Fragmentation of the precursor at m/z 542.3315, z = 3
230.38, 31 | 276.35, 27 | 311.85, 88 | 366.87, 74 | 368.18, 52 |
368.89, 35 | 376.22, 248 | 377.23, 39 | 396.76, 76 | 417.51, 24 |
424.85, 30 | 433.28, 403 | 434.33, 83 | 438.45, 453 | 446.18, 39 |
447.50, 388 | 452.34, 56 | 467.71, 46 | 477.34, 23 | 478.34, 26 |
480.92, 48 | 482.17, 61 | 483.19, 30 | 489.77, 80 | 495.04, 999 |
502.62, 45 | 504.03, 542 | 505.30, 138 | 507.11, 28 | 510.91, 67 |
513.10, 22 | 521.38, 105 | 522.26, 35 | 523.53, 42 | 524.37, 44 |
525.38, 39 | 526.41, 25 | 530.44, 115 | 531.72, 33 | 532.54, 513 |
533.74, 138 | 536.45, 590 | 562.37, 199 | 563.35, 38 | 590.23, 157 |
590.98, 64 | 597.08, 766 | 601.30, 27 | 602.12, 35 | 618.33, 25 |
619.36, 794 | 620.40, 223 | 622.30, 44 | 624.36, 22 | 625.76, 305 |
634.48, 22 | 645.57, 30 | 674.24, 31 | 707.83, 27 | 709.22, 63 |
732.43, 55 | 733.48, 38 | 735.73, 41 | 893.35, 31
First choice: [+229.1629]-AHLALGTIGEGK[+229.1629]
Reliability: 0.99
Theoretical neutral mass: 1623.9714 Da | Mass error: +0.8 ppm | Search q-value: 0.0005 | From protein: Histidine ammonia-lyase (PAPYR_117, A0ABQ8UWS1) | Neutral mass: 1623.973 Da | Residues whose order the peaks leave open: A1-A4, L5-G6
Assignments: 495.04: b8-18^2, 619.36: y4, 597.08: b10^2, 536.45: parent-18^3, 504.03: b8^2, 532.54: b9^2, 438.45: b7-18^2 or b2, 433.28: y2, 447.50: b7^2, 625.76: b11^2, 376.22: y1, 620.40: y4 isotope, 562.37: y3, 311.85: b4^2, 434.33: y2 isotope, 396.76: b6^2, 732.43: y5, 622.30: b4, 377.23: y1 isotope, 563.35: y3 isotope

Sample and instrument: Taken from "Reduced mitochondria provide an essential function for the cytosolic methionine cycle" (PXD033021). Derived from Paratrimastix pyriformis. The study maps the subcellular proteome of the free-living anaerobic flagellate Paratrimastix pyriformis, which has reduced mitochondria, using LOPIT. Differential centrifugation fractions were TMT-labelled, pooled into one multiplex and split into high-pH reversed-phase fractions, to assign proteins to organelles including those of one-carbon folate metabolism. Recorded for this sample: material: cells; tmt channels: differential centrifugation subcellular fractions (LOPIT). Proteins were digested with trypsin. Acquisition details: instrument Orbitrap Fusion, fragmentation CID. Fragments were measured at unit resolution, so match them within 0.5 m/z.